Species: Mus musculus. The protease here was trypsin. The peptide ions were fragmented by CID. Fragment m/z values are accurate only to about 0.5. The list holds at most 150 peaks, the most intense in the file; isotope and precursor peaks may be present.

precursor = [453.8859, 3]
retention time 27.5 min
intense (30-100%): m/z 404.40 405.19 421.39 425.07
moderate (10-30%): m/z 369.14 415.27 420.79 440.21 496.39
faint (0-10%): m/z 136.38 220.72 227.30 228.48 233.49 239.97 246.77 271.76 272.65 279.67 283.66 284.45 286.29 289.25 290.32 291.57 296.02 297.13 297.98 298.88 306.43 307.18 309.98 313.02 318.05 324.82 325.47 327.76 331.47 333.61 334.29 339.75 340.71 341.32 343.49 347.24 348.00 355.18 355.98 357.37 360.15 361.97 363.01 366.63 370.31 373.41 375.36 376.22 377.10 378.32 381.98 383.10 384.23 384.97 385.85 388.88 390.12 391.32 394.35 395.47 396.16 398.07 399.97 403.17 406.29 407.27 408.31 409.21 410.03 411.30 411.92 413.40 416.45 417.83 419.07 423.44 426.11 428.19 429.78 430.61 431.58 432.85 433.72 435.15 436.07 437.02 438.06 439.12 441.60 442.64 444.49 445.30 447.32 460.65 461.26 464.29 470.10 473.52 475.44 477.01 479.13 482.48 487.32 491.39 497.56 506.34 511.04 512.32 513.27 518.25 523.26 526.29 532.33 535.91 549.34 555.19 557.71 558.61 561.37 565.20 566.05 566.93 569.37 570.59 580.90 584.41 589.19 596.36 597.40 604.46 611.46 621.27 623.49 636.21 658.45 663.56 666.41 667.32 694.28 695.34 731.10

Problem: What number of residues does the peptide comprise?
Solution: Length: 12 residues.

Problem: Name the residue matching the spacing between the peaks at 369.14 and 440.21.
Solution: With a residue mass of 71.04, alanine (A) matches the gap of 71.07.

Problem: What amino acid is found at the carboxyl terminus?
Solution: R, arginine.

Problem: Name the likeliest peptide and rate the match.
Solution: ARLGDT[+79.9663]PEAPPR
Estimated probability: 99%
Also possible: none

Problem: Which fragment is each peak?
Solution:
421.39,p-H3PO4+++
496.39,b9++
415.27,y7-H2O++
369.14,y3+
440.21,y4+
447.32,b9-H3PO4++
411.92,b8-H3PO4++
333.61,y6++
432.85,y8-H3PO4++
694.28,b6+
370.31,y3+ isotope
347.24,b7-H3PO4++
566.93,y10++
695.34,b6+ isotope

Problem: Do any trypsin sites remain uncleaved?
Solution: 1 skipped, after R2.

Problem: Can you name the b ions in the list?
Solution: b6 and b9.

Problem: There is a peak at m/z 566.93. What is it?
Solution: The m/z 566.93 peak is y10++, meaning the last 10 residues (LGDTPEAPPR), charge 2+.